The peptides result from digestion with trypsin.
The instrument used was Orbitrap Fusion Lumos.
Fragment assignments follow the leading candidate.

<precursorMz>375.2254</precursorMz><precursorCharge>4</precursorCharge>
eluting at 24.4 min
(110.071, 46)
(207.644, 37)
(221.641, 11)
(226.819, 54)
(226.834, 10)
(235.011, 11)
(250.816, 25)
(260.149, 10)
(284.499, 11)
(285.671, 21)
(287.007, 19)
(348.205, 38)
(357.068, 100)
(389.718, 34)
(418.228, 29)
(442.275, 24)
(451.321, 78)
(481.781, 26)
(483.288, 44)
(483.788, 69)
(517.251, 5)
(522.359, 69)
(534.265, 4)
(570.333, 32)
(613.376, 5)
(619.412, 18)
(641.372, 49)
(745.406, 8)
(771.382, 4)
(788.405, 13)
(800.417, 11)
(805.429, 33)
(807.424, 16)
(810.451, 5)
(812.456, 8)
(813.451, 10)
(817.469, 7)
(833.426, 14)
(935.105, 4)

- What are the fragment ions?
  {"451.321": "y1", "522.359": "y2", "619.412": "y3", "442.275": "b1", "221.641": "b1²⁺", "570.333": "b2", "285.671": "b2²⁺", "641.372": "b3", "389.718": "b4²⁺", "260.149": "b4³⁺", "613.376": "a3", "110.071": "imm(H)"}

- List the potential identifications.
  [TMTpro]-HQAHTPAK[TMTpro]
Posterior probability: 99%